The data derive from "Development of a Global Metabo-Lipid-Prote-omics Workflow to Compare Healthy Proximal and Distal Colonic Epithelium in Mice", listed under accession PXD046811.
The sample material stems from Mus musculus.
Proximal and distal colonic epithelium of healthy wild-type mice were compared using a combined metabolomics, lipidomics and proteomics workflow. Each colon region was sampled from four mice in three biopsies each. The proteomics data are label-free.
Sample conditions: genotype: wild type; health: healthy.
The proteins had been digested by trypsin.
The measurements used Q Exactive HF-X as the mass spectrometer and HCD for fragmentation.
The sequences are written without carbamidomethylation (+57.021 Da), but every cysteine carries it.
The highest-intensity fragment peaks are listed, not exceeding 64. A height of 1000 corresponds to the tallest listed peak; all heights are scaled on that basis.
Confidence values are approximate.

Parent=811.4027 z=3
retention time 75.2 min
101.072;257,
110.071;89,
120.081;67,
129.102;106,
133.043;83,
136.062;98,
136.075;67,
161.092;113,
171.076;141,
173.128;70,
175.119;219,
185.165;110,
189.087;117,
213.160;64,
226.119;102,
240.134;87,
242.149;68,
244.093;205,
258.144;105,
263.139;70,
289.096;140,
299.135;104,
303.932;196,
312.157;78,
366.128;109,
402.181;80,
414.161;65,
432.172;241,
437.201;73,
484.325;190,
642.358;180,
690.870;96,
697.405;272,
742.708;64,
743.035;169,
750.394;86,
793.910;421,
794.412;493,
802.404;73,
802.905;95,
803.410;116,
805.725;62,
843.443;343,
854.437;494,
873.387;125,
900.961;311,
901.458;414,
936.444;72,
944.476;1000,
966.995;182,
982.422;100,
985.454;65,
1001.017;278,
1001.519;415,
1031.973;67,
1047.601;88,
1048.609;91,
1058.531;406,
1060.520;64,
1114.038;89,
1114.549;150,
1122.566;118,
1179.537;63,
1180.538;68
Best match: STQDLSDVSTDEVGIPLRNTER
Confidence: 90%
Other contenders: none
Modified residues: none
Share of listed intensity explained: 59%
Cleavages seen: 10 of 21
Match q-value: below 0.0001
Protein match: Sorbin and SH3 domain containing 1 (Sorbs1, A0A286YCI8)
Residues: 204-225
Taxon: Mus musculus
What each peak is: imm Q 101.07, a2+ 161.09, b2-H2O+ 171.08, y1+ 175.12, b2+ 189.09, int QD 244.09, b3-H2O+ 299.14, b4-H2O+ 414.16, b4+ 432.17, y11++ 642.36, y12-H2O++ 690.87, y13++ 750.39, y14++ 793.91, y14++ M+1 794.41, prec-NH3+++ 805.73, y15++ 843.44, y16++ 900.96, y16++ M+1 901.46, y17++ 944.48, y18++ 1001.02, y18++ M+1 1001.52, y19++ 1058.53, y20-NH3++ 1114.04, y20-NH3++ M+1 1114.55, y20++ 1122.57